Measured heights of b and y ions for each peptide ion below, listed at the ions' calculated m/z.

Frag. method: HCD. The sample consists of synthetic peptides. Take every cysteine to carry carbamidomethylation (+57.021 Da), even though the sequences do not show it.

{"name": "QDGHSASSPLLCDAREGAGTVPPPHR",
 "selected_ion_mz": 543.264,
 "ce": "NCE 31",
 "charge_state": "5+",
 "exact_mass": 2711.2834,
 "ms2": [[175.119, 111, "y1"], [205.119, 27, "y3++"], [253.645, 270, "y4++"], [298.625, 17, "b6++"], [302.172, 999, "y5++"], [312.178, 21, "y2"], [342.141, 12, "b7++"], [385.657, 16, "b8++"], [409.231, 267, "y3"], [434.183, 122, "b9++"], [438.173, 17, "b4"], [487.252, 29, "y14+++"], [490.725, 132, "b10++"], [506.283, 568, "y4"], [547.267, 81, "b11++"], [594.601, 18, "b17+++"], [603.336, 971, "y5"], [648.335, 34, "y18+++"], [672.860, 27, "y13++"], [730.374, 34, "y14++"], [770.306, 69, "b8"], [798.365, 21, "b15++"], [810.389, 29, "y15++"], [891.397, 49, "b17++"], [926.916, 24, "b18++"], [955.427, 70, "b19++"], [980.443, 107, "b10"], [1005.950, 68, "b20++"], [1093.527, 28, "b11"]]}

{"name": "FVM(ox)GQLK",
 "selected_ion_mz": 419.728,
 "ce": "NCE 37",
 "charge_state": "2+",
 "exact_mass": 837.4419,
 "ms2": [[147.113, 627, "y1"], [247.144, 341, "b2"], [260.197, 923, "y2"], [346.194, 49, "y6++"], [388.255, 133, "y3"], [394.180, 56, "b3"], [445.277, 968, "y4"], [592.312, 999, "y5"], [691.381, 215, "y6"]]}

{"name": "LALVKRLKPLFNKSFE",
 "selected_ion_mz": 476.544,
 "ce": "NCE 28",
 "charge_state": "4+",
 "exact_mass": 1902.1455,
 "ms2": [[148.060, 72, "y1"], [185.128, 81, "b2"], [295.129, 18, "y2"], [298.213, 5, "b3"], [378.269, 9, "b10+++"], [386.187, 7, "y6++"], [427.292, 5, "b11+++"], [460.266, 5, "y11+++"], [491.256, 74, "y8++"], [502.965, 13, "y12+++"], [510.256, 9, "y4"], [510.358, 26, "b9++"], [535.987, 72, "y13+++"], [537.015, 10, "b14+++"], [573.682, 576, "y14+++"], [586.038, 11, "b15+++"], [597.361, 999, "y15+++"], [624.299, 25, "y5"], [753.943, 24, "y12++"], [771.367, 39, "y6"], [803.477, 37, "y13++"], [884.451, 12, "y7"], [981.504, 29, "y8"]]}

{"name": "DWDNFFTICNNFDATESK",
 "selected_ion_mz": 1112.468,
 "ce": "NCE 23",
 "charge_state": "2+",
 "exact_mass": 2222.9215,
 "ms2": [[147.113, 22, "y1"], [234.145, 186, "y2"], [302.114, 38, "b2"], [363.187, 160, "y3"], [417.140, 38, "b3"], [464.235, 278, "y4"], [531.183, 151, "b4"], [535.272, 119, "y5"], [650.299, 172, "y6"], [678.252, 469, "b5"], [825.320, 290, "b6"], [904.401, 82, "y15++"], [911.411, 86, "y8"], [926.368, 161, "b7"], [961.915, 99, "y16++"], [1025.453, 218, "y9"], [1039.452, 239, "b8"], [1054.955, 24, "y17++"], [1185.484, 999, "y10"], [1199.483, 32, "b9"], [1298.568, 359, "y11"], [1399.616, 546, "y12"], [1546.684, 257, "y13"]]}

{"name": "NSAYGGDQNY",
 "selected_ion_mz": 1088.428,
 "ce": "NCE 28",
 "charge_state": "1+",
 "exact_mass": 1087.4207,
 "ms2": [[182.081, 78, "y1"], [202.082, 548, "b2"], [273.119, 809, "b3"], [296.124, 275, "y2"], [424.183, 261, "y3"], [436.183, 366, "b4"], [493.204, 183, "b5"], [539.210, 126, "y4"], [550.226, 145, "b6"], [596.231, 92, "y5"], [653.253, 695, "y6"], [665.253, 428, "b7"], [793.311, 392, "b8"], [816.316, 999, "y7"], [887.353, 305, "y8"], [907.354, 289, "b9"], [974.385, 105, "y9"]]}

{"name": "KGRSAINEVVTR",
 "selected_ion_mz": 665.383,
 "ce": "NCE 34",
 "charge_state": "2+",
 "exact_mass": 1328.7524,
 "ms2": [[175.119, 999, "y1"], [186.124, 25, "b2"], [276.167, 145, "y2"], [342.225, 358, "b3"], [364.214, 21, "b7++"], [375.235, 96, "y3"], [428.735, 443, "b8++"], [474.303, 531, "y4"], [478.270, 475, "b9++"], [500.294, 33, "b5"], [527.804, 158, "b10++"], [572.825, 251, "y10++"], [578.328, 68, "b11++"], [601.336, 211, "y11++"], [603.346, 78, "y5"], [717.389, 156, "y6"], [727.421, 76, "b7"], [830.473, 162, "y7"], [856.464, 497, "b8"], [901.510, 227, "y8"], [955.532, 298, "b9"], [988.542, 690, "y9"], [1054.600, 176, "b10"], [1155.648, 162, "b11"]]}

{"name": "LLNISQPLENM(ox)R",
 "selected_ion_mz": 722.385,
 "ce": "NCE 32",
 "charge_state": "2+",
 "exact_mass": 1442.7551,
 "ms2": [[175.119, 48, "y1"], [227.175, 378, "b2"], [322.154, 21, "y2"], [341.218, 811, "b3"], [388.192, 38, "y6++"], [436.197, 89, "y3"], [454.302, 75, "b4"], [541.334, 42, "b5"], [565.240, 63, "y4"], [669.393, 36, "b6"], [678.324, 36, "y5"], [775.377, 999, "y6"], [903.435, 188, "y7"], [990.467, 687, "y8"], [1103.551, 114, "y9"], [1217.594, 141, "y10"], [1330.678, 5, "y11"]]}

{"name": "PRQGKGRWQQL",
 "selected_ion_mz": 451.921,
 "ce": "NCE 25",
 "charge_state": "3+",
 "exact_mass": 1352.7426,
 "ms2": [[132.102, 199, "y1"], [254.161, 45, "b2"], [260.160, 68, "y2"], [284.172, 140, "b5++"], [390.733, 64, "b7++"], [439.241, 31, "b4"], [483.773, 68, "b8++"], [547.802, 705, "b9++"], [611.831, 999, "b10++"], [628.852, 28, "y10++"]]}

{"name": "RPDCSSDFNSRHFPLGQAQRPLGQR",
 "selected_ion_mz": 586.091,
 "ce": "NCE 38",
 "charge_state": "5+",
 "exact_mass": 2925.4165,
 "ms2": [[175.119, 288, "y1"], [254.161, 118, "b2"], [360.199, 57, "y3"], [369.188, 268, "b3"], [440.921, 114, "y12+++"], [463.270, 133, "y8++"], [529.219, 135, "b4"], [555.810, 999, "y10++"], [570.336, 185, "y5"], [612.352, 443, "y11++"], [616.675, 100, "y16+++"], [654.689, 194, "y17+++"], [660.878, 850, "y12++"], [661.781, 410, "b11++"], [703.712, 205, "y18+++"], [730.310, 334, "b12++"], [734.413, 66, "y13++"], [742.054, 143, "y19+++"], [771.065, 103, "y20+++"], [803.844, 198, "b13++"], [818.310, 195, "b7"], [856.416, 79, "b22+++"]]}

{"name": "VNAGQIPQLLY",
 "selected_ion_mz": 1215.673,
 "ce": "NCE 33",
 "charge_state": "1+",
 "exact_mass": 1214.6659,
 "ms2": [[182.081, 13, "y1"], [214.119, 120, "b2"], [285.156, 113, "b3"], [295.165, 26, "y2"], [342.177, 81, "b4"], [408.249, 49, "y3"], [470.236, 377, "b5"], [536.308, 41, "y4"], [583.320, 319, "b6"], [633.361, 999, "y5"], [680.373, 24, "b7"], [746.445, 89, "y6"], [808.431, 74, "b8"], [921.515, 74, "b9"], [1034.599, 24, "b10"]]}

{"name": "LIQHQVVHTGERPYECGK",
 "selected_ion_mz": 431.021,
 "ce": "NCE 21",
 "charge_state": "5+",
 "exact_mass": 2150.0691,
 "ms2": [[227.175, 180, "b2"], [246.650, 54, "b4++"], [319.187, 42, "b8+++"], [399.517, 89, "y10+++"], [445.203, 52, "y11+++"], [478.226, 999, "y12+++"], [511.249, 282, "y13+++"], [548.248, 274, "y9++"], [553.935, 91, "y14+++"], [598.772, 161, "y10++"], [599.621, 405, "y15+++"], [642.308, 30, "y16+++"], [667.301, 29, "y11++"]]}

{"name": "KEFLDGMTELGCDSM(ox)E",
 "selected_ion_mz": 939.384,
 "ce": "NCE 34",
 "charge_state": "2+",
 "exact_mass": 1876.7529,
 "ms2": [[148.060, 90, "y1"], [258.145, 217, "b2"], [295.096, 999, "y2"], [382.128, 375, "y3"], [405.213, 195, "b3"], [497.155, 119, "y4"], [518.297, 214, "b4"], [633.324, 438, "b5"], [657.185, 91, "y5"], [690.346, 75, "b6"], [714.207, 236, "y6"], [821.386, 283, "b7"], [827.291, 133, "y7"], [922.434, 166, "b8"], [1051.476, 287, "b9"], [1164.561, 257, "b10"], [1221.582, 113, "b11"], [1381.613, 34, "b12"]]}

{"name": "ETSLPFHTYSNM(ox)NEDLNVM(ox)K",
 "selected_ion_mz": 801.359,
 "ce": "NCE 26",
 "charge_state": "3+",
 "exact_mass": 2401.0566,
 "ms2": [[147.113, 110, "y1"], [231.098, 126, "b2"], [294.148, 290, "y2"], [318.130, 115, "b3"], [393.217, 79, "y3"], [431.214, 27, "b4"], [507.260, 173, "y4"], [563.249, 76, "y9++"], [620.344, 167, "y5"], [712.811, 32, "b12++"], [735.371, 325, "y6"], [864.413, 263, "y7"], [937.906, 56, "y15++"], [986.432, 999, "y16++"], [1042.974, 79, "y17++"], [1086.490, 261, "y18++"], [1137.014, 30, "y19++"], [1163.537, 26, "b10"], [1239.534, 24, "y10"], [1489.630, 27, "y12"]]}

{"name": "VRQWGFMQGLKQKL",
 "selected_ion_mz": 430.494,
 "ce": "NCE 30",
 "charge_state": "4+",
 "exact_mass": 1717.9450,
 "ms2": [[132.102, 680, "y1"], [256.177, 515, "b2"], [260.197, 295, "y2"], [285.661, 97, "b4++"], [314.172, 397, "b5++"], [364.879, 117, "y9+++"], [384.235, 887, "b3"], [407.761, 225, "y7++"], [473.281, 999, "y8++"], [516.350, 322, "y4"], [540.633, 209, "y13+++"], [546.815, 411, "y9++"], [570.315, 141, "b4"], [575.326, 655, "y10++"], [627.336, 574, "b5"], [686.456, 716, "y6"], [814.515, 243, "y7"], [945.555, 147, "y8"]]}